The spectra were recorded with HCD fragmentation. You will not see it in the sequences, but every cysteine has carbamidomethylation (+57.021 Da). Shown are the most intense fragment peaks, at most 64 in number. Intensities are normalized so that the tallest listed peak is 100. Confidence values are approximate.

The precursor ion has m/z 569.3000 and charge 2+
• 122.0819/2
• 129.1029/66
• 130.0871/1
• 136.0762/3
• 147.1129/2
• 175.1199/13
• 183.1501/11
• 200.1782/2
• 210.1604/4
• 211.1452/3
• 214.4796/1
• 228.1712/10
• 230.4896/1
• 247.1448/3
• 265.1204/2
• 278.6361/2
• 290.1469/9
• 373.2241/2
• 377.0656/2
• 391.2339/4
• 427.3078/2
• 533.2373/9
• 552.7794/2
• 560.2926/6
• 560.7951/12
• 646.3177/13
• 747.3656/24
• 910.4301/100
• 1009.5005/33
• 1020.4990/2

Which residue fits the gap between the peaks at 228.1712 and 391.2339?
Subtraction gives 163.0627, which matches the residue mass of tyrosine (Y) (163.0633).

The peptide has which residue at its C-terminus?
R, that is, arginine.

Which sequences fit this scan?
- KVYTLNEDR	very strong

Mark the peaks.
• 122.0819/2 none
• 129.1029/66 none
• 130.0871/1 none
• 136.0762/3 Y immonium
• 147.1129/2 none
• 175.1199/13 y1
• 183.1501/11 none
• 200.1782/2 a2
• 210.1604/4 b2-H2O
• 211.1452/3 b2-NH3
• 214.4796/1 none
• 228.1712/10 b2
• 230.4896/1 none
• 247.1448/3 none
• 265.1204/2 int YT
• 278.6361/2 none
• 290.1469/9 y2
• 373.2241/2 b3-H2O
• 377.0656/2 none
• 391.2339/4 b3
• 427.3078/2 none
• 533.2373/9 y4
• 552.7794/2 none
• 560.2926/6 prec-H2O++
• 560.7951/12 none
• 646.3177/13 y5
• 747.3656/24 y6
• 910.4301/100 y7
• 1009.5005/33 y8
• 1020.4990/2 none

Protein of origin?
Serine/threonine-protein phosphatase 4 regulatory subunit 3A (PPP4R3A, Q6IN85), residues 9 to 17 (other genes whose proteins hold it: 1).